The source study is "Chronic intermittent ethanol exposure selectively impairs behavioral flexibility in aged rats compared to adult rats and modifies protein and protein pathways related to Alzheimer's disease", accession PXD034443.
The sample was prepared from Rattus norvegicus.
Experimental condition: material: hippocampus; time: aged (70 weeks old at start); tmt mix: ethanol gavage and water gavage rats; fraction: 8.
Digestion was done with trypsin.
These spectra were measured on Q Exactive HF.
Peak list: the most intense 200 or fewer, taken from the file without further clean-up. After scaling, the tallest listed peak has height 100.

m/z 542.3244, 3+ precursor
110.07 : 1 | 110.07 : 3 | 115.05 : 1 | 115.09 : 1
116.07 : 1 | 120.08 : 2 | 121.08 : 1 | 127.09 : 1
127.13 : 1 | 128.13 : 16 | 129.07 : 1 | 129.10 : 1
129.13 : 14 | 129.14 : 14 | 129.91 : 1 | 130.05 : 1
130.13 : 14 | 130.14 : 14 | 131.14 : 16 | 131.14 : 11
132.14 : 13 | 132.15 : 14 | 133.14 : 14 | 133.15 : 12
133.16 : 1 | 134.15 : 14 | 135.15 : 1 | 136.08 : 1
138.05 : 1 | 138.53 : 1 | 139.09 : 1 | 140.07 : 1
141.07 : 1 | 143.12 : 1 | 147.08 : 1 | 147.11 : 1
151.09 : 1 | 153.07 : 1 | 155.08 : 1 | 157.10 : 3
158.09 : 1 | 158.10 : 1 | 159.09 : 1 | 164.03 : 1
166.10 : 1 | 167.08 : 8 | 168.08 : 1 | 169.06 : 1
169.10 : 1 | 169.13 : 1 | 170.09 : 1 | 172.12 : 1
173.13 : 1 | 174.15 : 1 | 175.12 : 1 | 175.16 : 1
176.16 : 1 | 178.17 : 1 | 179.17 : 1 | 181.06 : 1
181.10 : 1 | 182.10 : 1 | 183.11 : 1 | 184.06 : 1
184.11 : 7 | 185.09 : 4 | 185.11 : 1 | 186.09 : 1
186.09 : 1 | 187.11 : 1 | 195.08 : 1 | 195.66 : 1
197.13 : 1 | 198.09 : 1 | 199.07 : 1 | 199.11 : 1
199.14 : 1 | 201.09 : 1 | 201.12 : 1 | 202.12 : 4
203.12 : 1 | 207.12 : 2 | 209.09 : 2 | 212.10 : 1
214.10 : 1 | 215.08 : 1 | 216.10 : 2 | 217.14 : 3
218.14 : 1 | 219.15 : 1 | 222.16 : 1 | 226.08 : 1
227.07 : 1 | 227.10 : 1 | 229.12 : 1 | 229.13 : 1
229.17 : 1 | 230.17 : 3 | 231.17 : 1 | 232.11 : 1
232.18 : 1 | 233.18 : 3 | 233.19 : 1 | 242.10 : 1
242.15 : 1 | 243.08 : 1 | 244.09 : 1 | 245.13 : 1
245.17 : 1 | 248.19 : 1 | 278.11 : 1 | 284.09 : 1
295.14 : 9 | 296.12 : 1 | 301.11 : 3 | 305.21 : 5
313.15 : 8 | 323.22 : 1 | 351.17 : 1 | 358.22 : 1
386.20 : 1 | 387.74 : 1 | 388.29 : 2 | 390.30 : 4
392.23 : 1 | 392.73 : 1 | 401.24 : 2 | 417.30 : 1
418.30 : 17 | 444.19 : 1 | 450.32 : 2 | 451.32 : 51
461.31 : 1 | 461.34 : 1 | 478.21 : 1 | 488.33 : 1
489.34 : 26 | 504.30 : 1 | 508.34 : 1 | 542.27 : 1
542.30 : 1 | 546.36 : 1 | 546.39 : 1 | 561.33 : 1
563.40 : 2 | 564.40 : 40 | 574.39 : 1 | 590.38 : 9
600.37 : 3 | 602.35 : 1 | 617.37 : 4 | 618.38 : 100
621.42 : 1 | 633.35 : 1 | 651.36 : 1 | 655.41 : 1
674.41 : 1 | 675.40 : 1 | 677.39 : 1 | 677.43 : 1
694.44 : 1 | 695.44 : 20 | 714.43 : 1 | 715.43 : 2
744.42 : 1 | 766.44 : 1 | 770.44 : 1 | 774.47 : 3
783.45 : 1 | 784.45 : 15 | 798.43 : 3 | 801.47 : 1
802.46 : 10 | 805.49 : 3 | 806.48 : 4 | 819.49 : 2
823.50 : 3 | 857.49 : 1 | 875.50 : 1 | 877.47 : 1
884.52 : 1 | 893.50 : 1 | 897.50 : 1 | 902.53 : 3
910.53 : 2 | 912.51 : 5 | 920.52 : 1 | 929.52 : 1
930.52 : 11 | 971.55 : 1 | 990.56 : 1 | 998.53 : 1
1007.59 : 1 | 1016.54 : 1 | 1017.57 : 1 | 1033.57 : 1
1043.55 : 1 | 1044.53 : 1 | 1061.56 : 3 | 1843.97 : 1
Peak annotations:
m/z 451.32: y1
m/z 564.40: y2
m/z 695.44: y3
m/z 823.50: y4
m/z 910.53: y5
m/z 1007.59: y6
m/z 504.30: y6^2
m/z 418.30: b1
m/z 489.34: b2
m/z 618.38: b3
m/z 715.43: b4
m/z 802.46: b5
m/z 930.52: b6
m/z 1061.56: b7
m/z 546.39: y2-H2O
m/z 677.43: y3-H2O
m/z 805.49: y4-H2O
m/z 806.48: y4-NH3
m/z 893.50: y5-NH3
m/z 990.56: y6-NH3
m/z 600.37: b3-H2O
m/z 784.45: b5-H2O
m/z 912.51: b6-H2O
m/z 1043.55: b7-H2O
m/z 1044.53: b7-NH3
m/z 390.30: a1
m/z 461.34: a2
m/z 590.38: a3
m/z 774.47: a5
m/z 902.53: a6
m/z 1033.57: a7
m/z 157.10: internal PS-CO
m/z 167.08: internal PS-H2O
m/z 185.09: internal PS
m/z 198.09: internal SQ-H2O
m/z 199.11: internal EP-CO
m/z 201.09: internal AE
m/z 209.09: internal EP-H2O
m/z 216.10: internal SQ
m/z 217.14: internal ML-CO
m/z 227.10: internal EP
m/z 245.13: internal ML
m/z 295.14: internal PSQ-H2O
m/z 313.15: internal PSQ
m/z 444.19: internal PSQM
m/z 305.21: intact tag
m/z 127.13: tag reporter
m/z 128.13: tag reporter
m/z 129.13: tag reporter
m/z 129.14: tag reporter
m/z 130.13: tag reporter
m/z 130.14: tag reporter
m/z 131.14: tag reporter
m/z 131.14: tag reporter
m/z 132.14: tag reporter
m/z 132.15: tag reporter
m/z 133.14: tag reporter
m/z 133.15: tag reporter
m/z 133.16: tag reporter
m/z 134.15: tag reporter
m/z 135.15: tag reporter
m/z 158.10: internal PS-CO M+1
m/z 168.08: internal PS-H2O M+1
m/z 186.09: internal PS M+1
m/z 218.14: internal ML-CO M+1
Sequence: (+304.21)-LAEPSQMLK(+304.21) [very high, 99%]
Matched intensity: 86%
Backbone bonds with an ion: 8 of 8
Source protein: Catenin beta-1 (Ctnnb1, Q9WU82)
Position in protein: 125-133
Organism: Rattus norvegicus
Order not fixed by the main ion series: none